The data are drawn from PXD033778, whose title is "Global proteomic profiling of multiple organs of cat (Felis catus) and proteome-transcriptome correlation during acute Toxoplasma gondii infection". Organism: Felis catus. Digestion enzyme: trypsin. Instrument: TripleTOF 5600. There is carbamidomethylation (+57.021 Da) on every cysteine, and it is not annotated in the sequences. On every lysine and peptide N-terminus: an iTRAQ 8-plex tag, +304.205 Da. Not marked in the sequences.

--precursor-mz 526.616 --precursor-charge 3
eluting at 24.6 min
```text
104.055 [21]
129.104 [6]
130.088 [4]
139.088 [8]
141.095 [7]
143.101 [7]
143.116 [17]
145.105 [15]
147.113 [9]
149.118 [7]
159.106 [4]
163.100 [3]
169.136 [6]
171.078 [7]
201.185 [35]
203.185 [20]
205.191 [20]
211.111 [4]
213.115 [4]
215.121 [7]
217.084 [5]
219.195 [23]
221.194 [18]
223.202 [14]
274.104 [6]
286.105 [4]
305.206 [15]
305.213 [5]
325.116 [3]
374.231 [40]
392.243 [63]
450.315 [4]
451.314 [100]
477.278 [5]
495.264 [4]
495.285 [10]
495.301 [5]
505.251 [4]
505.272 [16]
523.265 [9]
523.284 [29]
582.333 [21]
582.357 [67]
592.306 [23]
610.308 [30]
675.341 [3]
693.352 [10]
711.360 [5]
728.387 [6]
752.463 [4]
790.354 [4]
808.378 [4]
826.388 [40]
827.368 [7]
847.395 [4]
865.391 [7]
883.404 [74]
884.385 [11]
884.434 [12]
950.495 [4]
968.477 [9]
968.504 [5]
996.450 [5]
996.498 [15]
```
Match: SMSTDGLMK
Match probability: 99%
Also possible: n/a
Mods: only the fixed ones
Chemical formula: C52[13C]14H116N16[15N]2O21S2
Explained intensity: 55%
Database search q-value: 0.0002
Protein: Citrate synthase (CS, A0ABI7ZYG6)
Protein's organism: Felis catus
Precursor neutral mass: 1576.826 Da
Order not shown by the fragments: none
Explained peaks: {"104.055": "immonium M", "274.104": "internal-TDG", "305.213": "cleaved tag", "392.243": "b(1)", "451.314": "y(1)", "495.285": "a(2)", "505.272": "b(2)-H2O", "523.284": "b(2)", "582.357": "y(2)", "592.306": "b(3)-H2O", "610.308": "b(3)", "693.352": "b(4)-H2O", "711.360": "b(4)", "752.463": "y(4)", "808.378": "b(5)-H2O", "826.388": "b(5)", "865.391": "b(6)-H2O", "883.404": "b(6)", "968.504": "a(7)", "996.498": "b(7)"}